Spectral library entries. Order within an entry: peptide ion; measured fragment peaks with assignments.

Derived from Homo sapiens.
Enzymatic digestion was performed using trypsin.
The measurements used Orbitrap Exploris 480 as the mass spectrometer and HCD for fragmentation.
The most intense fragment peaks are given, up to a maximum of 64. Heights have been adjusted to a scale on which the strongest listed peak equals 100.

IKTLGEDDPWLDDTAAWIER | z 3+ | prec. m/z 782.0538
120.081/16
129.102/47
130.065/23
133.086/33
136.076/14
147.113/4
155.069/8
159.092/47 Imm-W
175.119/24 y(1)
177.113/9
183.149/5
187.144/8 int(TL-28)
201.123/5 int(LD-28)
213.088/5 int(DP)
215.139/6 int(TL)
228.470/9
229.118/6 int(LD)
242.187/9 b(2)
256.145/11 int(PW-28)
272.176/4
284.140/21 int(PW)
304.161/9 y(2)
314.099/4
343.235/6 b(3)
344.145/4 int(LDD)
371.231/5
397.226/4 int(PWL)
417.245/18 y(3)
507.250/5
512.251/7 int(DPWL)
564.290/17
578.286/5 b(10)^2
586.299/4 y(4)-17
603.326/30 y(4)
627.275/7 int(PWLDD)
631.252/5
642.385/4 b(6)
674.362/50 y(5)
741.337/4 b(13)-17^2
745.400/42 y(6)
751.378/5
757.416/6 b(7)
759.350/6
813.335/4
846.449/36 y(7)
854.425/10 b(8)-18
872.438/30 b(8)
943.459/5 y(8)-18
961.475/35 y(8)
969.491/10 b(9)
1013.499/10
1026.517/4
1027.492/4
1042.483/7
1058.495/13 y(9)-18
1076.502/100 y(9)
1127.564/5
1137.561/6 b(10)-18
1139.598/5
1155.569/30 b(10)
1171.578/7 y(10)-18
1189.588/36 y(10)
1268.653/4 b(11)
1375.664/4 y(11)
Est. probability: 98%